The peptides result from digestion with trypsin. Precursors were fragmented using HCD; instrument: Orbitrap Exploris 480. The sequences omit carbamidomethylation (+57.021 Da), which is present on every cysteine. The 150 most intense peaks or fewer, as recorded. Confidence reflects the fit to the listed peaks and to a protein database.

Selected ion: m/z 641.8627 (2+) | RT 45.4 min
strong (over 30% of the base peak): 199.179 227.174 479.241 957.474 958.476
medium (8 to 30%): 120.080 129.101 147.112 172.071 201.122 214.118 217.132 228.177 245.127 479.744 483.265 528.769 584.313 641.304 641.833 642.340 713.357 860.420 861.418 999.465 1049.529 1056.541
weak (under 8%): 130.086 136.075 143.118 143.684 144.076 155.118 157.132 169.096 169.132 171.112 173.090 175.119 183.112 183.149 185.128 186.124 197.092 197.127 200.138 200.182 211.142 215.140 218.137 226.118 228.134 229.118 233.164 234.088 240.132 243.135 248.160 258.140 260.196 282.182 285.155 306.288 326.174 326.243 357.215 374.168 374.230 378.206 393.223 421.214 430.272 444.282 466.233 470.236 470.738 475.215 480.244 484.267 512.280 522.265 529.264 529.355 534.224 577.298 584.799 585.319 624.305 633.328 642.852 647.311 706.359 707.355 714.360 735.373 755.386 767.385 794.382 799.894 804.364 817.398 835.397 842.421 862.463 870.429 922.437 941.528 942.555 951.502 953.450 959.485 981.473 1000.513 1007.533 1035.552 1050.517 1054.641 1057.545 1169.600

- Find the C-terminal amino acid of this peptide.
  Arginine (R)

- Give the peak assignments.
  175.12 y1, 483.27 y4, 584.31 y5, 713.36 y6, 860.42 y7, 957.47 y8, 479.24 y8++, 1056.54 y9, 528.77 y9++, 227.17 b2, 326.24 b3, 470.24 y8-H2O++, 199.18 a2, 169.13 internal VP-CO, 197.13 internal VP, 217.13 internal PF-CO, 245.13 internal PF, 374.17 internal PFE, 475.22 internal PFET, 120.08 F immonium, 200.18 a2 isotope, 218.14 internal PF-CO isotope, 228.18 b2 isotope, 470.74 y8-H2O++ isotope, 479.74 y8++ isotope, 480.24 y8++ 2nd isotope, 484.27 y4 isotope, 585.32 y5 isotope, 714.36 y6 isotope, 861.42 y7 isotope, 958.48 y8 isotope, 959.49 y8 2nd isotope, 1057.55 y9 isotope

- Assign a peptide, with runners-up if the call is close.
  ILVPFETPPNR
Match probability: 0.99

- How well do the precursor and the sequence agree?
  theoretical_mz=641.8613; error=+2.1 ppm.